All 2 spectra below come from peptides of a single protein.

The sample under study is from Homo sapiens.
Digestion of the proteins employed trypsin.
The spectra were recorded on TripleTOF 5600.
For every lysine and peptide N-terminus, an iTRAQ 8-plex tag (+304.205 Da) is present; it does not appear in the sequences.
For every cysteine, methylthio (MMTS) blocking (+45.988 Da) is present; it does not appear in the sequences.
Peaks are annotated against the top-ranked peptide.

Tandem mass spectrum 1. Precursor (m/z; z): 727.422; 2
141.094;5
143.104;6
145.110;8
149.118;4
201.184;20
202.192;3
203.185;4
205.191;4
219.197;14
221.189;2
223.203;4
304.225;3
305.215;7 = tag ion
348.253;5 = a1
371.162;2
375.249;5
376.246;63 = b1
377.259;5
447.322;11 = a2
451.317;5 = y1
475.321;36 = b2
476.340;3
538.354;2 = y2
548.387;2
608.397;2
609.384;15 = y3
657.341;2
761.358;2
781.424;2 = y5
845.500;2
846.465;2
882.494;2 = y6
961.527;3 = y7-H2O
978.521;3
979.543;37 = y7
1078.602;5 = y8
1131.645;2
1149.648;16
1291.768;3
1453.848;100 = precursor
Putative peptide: AVPTGDASK (probable)

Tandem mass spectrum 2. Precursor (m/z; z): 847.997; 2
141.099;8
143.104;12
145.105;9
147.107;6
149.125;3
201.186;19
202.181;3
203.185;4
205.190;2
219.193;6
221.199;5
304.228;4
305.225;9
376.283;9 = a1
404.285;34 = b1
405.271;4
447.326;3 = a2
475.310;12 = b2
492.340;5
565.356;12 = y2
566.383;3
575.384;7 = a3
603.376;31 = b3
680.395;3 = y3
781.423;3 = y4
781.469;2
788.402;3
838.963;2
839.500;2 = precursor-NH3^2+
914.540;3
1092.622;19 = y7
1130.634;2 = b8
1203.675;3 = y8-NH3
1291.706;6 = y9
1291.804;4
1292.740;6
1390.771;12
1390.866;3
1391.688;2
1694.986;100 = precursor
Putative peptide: VAQPTITDNK (confident)

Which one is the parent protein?
Filamin-A (FLNA, P21333).